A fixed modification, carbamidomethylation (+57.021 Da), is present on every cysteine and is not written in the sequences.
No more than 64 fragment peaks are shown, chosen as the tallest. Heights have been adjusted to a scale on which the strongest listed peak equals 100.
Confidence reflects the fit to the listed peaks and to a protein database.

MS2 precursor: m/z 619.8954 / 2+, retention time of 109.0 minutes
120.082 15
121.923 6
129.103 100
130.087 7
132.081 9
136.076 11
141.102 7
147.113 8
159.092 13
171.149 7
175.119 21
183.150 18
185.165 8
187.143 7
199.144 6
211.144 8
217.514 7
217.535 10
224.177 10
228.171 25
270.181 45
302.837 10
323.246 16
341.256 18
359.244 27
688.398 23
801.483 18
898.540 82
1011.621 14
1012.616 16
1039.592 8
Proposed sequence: VKLPLTIDALR
Match confidence: 99%
PTMs: none
Chemical formula: C57H103N15O15
Calculated monoisotopic mass: 1237.7758 Da
Share of listed intensity explained: 46%
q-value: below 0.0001
Protein: Large ribosomal RNA subunit accumulation protein YceD (PMI0856, B4ETC4)
Position in protein: 4-14
Taxon: Proteus mirabilis
Order not shown by the fragments: V1-K2, T6-D8, A9-L10
Peak identities: 898.54: y(8), 359.24: y(3), 228.17: b(2), 688.40: y(6), 175.12: y(1), 801.48: y(7), 341.26: b(3), 323.25: b(3)-H2O, 1012.62: y(9)+i, 1011.62: y(9), 211.14: b(2)-NH3

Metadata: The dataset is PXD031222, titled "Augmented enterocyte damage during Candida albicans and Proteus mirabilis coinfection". Species in the dataset: Candida albicans and Proteus mirabilis HI4320. Recorded for this sample: strain: HI4320; medium: KBM cell culture medium; treatment: none (unconditioned medium); time: 5 h. Peptides were generated by digestion with trypsin. These spectra were measured on Q Exactive HF.